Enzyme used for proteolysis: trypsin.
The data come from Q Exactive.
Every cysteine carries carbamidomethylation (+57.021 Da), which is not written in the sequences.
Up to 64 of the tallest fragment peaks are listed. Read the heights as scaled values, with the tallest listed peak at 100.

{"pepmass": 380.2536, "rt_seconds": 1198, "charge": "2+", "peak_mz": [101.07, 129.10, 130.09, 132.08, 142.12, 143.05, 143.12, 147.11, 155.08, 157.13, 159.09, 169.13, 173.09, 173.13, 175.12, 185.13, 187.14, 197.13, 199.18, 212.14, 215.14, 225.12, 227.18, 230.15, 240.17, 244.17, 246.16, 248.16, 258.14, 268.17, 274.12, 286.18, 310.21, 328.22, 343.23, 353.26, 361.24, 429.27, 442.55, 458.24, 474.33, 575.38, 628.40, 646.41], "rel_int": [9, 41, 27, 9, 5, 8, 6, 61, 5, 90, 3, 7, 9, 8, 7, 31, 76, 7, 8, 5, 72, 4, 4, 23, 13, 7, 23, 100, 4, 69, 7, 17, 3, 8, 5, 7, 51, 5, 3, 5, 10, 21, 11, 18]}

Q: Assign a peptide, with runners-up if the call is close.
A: LATIITK - 99%

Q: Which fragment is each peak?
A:
129.10: y1-H2O
130.09: y1-NH3
147.11: y1
155.08: int. AT-H2O
157.13: a2
173.09: int. AT
185.13: b2
187.14: int. TI-CO
197.13: int. TI-H2O
199.18: int. II-CO
215.14: int. TI
227.18: int. II
230.15: y2-H2O
248.16: y2
268.17: b3-H2O
286.18: b3
310.21: int. TII-H2O
328.22: int. TII
343.23: y3-H2O
361.24: y3
429.27: int. TIIT
474.33: y4
575.38: y5
628.40: y6-H2O
646.41: y6

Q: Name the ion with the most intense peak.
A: The peak at m/z 248.16 belongs to y2, i.e. the last 2 residues (TK), charge 1+.

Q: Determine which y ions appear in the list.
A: y1, y2, y3, y4, y5 and y6.